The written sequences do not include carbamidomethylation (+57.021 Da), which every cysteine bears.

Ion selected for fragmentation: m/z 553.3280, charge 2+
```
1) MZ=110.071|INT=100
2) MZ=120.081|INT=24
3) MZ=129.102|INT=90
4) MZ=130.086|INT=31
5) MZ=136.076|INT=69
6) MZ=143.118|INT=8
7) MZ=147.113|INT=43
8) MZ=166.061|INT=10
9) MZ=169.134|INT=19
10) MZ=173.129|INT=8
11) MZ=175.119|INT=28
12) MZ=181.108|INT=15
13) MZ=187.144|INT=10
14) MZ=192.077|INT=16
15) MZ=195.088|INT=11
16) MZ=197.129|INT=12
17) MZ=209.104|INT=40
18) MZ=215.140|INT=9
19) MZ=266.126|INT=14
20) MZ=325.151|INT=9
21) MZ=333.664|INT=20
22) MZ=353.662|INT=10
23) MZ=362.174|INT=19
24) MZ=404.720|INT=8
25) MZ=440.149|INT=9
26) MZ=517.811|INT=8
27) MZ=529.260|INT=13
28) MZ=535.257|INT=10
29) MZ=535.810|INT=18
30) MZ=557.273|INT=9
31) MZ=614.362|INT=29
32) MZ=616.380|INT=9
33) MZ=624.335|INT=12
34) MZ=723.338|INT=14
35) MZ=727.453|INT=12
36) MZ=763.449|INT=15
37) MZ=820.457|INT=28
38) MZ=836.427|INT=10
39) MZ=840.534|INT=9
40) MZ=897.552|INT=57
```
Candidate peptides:
1) AHGIIPQTIR - confident, 99%
Modifications: none
Chemical formula: C49H84N16O13
Theoretical neutral mass: 1104.6404 Da
Mass error: +1.0 ppm
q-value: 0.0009
Species: Dehalobacter restrictus
Stretches of unproven order: P6-I9
Interpreted peaks:
```
1) MZ=110.071|INT=100 <imm H>
2) MZ=120.081|INT=24 <none>
3) MZ=129.102|INT=90 <none>
4) MZ=130.086|INT=31 <none>
5) MZ=136.076|INT=69 <none>
6) MZ=143.118|INT=8 <none>
7) MZ=147.113|INT=43 <none>
8) MZ=166.061|INT=10 <none>
9) MZ=169.134|INT=19 <none>
10) MZ=173.129|INT=8 <none>
11) MZ=175.119|INT=28 <y1>
12) MZ=181.108|INT=15 <a2>
13) MZ=187.144|INT=10 <none>
14) MZ=192.077|INT=16 <none>
15) MZ=195.088|INT=11 <none>
16) MZ=197.129|INT=12 <none>
17) MZ=209.104|INT=40 <b2>
18) MZ=215.140|INT=9 <none>
19) MZ=266.126|INT=14 <b3>
20) MZ=325.151|INT=9 <none>
21) MZ=333.664|INT=20 <none>
22) MZ=353.662|INT=10 <none>
23) MZ=362.174|INT=19 <none>
24) MZ=404.720|INT=8 <none>
25) MZ=440.149|INT=9 <none>
26) MZ=517.811|INT=8 <y9²⁺>
27) MZ=529.260|INT=13 <none>
28) MZ=535.257|INT=10 <none>
29) MZ=535.810|INT=18 <none>
30) MZ=557.273|INT=9 <none>
31) MZ=614.362|INT=29 <y5>
32) MZ=616.380|INT=9 <none>
33) MZ=624.335|INT=12 <none>
34) MZ=723.338|INT=14 <none>
35) MZ=727.453|INT=12 <y6>
36) MZ=763.449|INT=15 <none>
37) MZ=820.457|INT=28 <none>
38) MZ=836.427|INT=10 <none>
39) MZ=840.534|INT=9 <y7>
40) MZ=897.552|INT=57 <y8>
```
Probably co-isolated: KGDEVHGIPVYNTVK [z=3] - 147.11 = y1; 529.26 = b5; 624.34 = y5; 820.46 = y7; 836.43 = b8

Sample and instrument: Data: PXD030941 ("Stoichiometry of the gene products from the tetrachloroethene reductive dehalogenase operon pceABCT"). The sample was sourced from Dehalobacter restrictus. The proteins had been digested by trypsin. Instrument used: Orbitrap Exploris 480. Fragmentation used: HCD.